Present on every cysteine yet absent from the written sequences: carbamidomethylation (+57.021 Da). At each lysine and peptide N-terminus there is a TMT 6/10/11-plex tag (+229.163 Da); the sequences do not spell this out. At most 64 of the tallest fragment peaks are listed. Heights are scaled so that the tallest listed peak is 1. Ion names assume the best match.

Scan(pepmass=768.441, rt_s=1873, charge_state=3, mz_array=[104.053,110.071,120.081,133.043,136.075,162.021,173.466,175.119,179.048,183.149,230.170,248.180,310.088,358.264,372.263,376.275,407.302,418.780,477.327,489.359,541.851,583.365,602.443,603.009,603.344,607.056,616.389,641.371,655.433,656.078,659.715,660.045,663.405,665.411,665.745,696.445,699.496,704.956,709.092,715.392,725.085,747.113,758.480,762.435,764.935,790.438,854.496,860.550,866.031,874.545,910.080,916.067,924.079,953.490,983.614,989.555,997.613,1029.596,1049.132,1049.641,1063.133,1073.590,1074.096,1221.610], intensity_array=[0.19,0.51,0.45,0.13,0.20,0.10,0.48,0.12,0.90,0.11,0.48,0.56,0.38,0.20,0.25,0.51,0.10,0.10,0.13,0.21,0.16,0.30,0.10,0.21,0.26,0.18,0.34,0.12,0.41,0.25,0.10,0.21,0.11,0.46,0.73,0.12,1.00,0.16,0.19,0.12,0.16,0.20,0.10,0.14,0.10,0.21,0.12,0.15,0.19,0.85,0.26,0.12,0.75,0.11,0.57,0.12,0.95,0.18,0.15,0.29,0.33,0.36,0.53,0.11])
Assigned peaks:
104.053: immonium M
120.081: immonium F
133.043: immonium C(cam)
179.048: y(1)
230.170: cleaved tag
310.088: y(2)
372.263: b(3)^2+
477.327: b(5)^2+
541.851: b(6)^2+
696.445: b(9)-17^2+
704.956: b(9)^2+
762.435: prec-18^3+
866.031: b(12)-17^2+
874.545: b(12)^2+
924.079: b(13)^2+
997.613: b(14)^2+
1063.133: b(15)^2+
1221.610: y(10)
Putative peptide: GKVPLEGIRPIEVFMC - very strong, 99%
Theoretical neutral mass: 2302.2947 Da; Backbone bonds with an ion: 8 of 15; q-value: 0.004; Organism: Chaetomium thermophilum; Observed mass: 2302.301 Da; Residues whose order the peaks leave open: G1-V3, P4-L5, G7-R9, P10-E12

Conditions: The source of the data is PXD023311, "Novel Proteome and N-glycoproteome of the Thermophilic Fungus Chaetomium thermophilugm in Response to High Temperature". Biological source: Thermochaetoides thermophila. The sample: strain: CGMCC 3.17990; material: mycelium; medium: CCM medium; time: 3 days growth; temperature: 30, 50 and 55 °C mixed in one TMT set; fraction: 3. Protease used: trypsin. Acquired on Q Exactive Plus with HCD.